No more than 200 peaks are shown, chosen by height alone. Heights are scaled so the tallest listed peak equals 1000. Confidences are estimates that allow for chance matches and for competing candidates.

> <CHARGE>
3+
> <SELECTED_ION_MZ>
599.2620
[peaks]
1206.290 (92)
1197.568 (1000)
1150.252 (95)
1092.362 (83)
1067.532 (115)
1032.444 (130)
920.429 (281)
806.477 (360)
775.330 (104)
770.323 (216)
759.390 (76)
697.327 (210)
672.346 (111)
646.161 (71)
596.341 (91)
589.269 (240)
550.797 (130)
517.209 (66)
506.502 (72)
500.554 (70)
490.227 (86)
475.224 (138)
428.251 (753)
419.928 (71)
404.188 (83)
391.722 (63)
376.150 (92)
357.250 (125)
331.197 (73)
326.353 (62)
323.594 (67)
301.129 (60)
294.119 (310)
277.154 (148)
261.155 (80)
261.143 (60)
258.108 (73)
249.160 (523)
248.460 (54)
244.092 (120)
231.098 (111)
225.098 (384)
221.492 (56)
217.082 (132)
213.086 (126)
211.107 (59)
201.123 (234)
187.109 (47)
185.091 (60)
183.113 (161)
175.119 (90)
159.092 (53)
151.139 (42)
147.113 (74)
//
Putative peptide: ETYIEQEQGENANDR
Conf.: highly likely
Next best: nothing close
Modified residues: none; Chemical formula: C72H110N22O32; Theoretical neutral mass: 1794.7656 Da; Backbone bonds with an ion: 7 of 14; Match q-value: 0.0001; Observed mass: 1794.764 Da; Order not shown by the fragments: E1-T2, Y3-Q6, E7-Q8, G9-E10, N13-D14
Ion assignments:
589.269  y5
475.224  y4
1032.444  y9
213.086  b2-H2O
231.098  b2
775.330  y7
376.150  b3-H2O
175.119  y1
404.188  y3

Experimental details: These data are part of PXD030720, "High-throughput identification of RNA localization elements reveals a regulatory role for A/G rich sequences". Sample organism: Mus musculus. Conditions of this sample: material: RNA pull-down eluate from differentiated neuronal cell lysate; extract: desthiobiotinylated RNA affinity purification. enzyme=trypsin. Analysis was carried out on Q Exactive HF. Charge deconvolution was applied to those fragments whose charge was readable.